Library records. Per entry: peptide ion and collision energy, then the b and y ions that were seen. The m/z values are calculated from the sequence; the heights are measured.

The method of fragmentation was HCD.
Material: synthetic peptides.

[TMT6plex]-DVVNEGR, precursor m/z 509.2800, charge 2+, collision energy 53
(175.119 : 32) (y1)
(232.140 : 42) (y2)
(345.197 : 100) (b1)
(361.183 : 5) (y3)
(444.266 : 52) (b2)
(475.226 : 4) (y4)
(543.334 : 16) (b3)
(574.294 : 3) (y5)
(657.377 : 7) (b4)
(673.363 : 11) (y6)

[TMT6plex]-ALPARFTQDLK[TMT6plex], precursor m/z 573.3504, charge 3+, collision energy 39
(301.207 : 63) (b1)
(369.745 : 24) (b5^2)
(376.276 : 54) (y1)
(414.291 : 93) (b2)
(489.360 : 100) (y2)
(511.344 : 2) (b3)
(557.832 : 4) (b8^2)
(582.381 : 17) (b4)
(604.387 : 33) (y3)
(615.346 : 59) (b9^2)
(652.880 : 19) (y9^2)
(671.888 : 2) (b10^2)
(709.422 : 9) (y10^2)
(732.445 : 15) (y4)
(833.493 : 11) (y5)
(980.561 : 7) (y6)
(1229.684 : 4) (b9)

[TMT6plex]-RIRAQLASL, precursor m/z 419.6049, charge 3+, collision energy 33
(132.102 : 59) (y1)
(193.639 : 2) (b1^2)
(219.134 : 56) (y2)
(328.232 : 3) (b3^2)
(363.750 : 6) (b4^2)
(386.271 : 2) (b1)
(427.780 : 37) (b5^2)
(484.322 : 74) (b6^2)
(519.840 : 100) (b7^2)
(563.356 : 63) (b8^2)